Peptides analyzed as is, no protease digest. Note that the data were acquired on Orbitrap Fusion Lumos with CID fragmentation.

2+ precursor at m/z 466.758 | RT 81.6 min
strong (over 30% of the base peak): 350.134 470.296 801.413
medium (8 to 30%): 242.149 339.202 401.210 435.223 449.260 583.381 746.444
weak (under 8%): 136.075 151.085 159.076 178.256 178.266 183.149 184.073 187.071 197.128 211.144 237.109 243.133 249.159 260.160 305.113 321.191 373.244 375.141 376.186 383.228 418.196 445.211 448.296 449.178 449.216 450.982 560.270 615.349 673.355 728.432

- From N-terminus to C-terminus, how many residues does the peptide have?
  8 residues.

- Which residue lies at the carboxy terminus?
  Leucine or isoleucine, L/I.

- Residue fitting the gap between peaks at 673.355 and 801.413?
  The spacing of 128.058 matches glutamine (Q), whose residue mass is 128.059.

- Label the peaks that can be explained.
  - 260.160: y2
- 373.244: y3
- 470.296: y4
- 583.381: y5
- 746.444: y6
- 187.071: b2
- 350.134: b3
- 560.270: b5
- 673.355: b6
- 801.413: b7
- 242.149: y2-H2O
- 243.133: y2-NH3
- 445.211: b4-H2O
- 159.076: a2
- 183.149: internal IP-CO
- 211.144: internal IP
- 339.202: internal PLQ
- 136.075: Imm-Y

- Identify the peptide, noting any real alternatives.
  DAYIPLQI
Reliability: 99%
Alternatives: n/a

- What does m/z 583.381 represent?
  The m/z 583.381 peak is y5, meaning the last 5 residues (IPLQI), charge 1+.

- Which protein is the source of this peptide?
  PIH1 domain-containing protein 1 (PIH1D1, Q9NWS0), residues 256 to 263.

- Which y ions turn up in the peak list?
  y2, y3, y4, y5 and y6.

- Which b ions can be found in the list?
  b2, b3, b5, b6 and b7.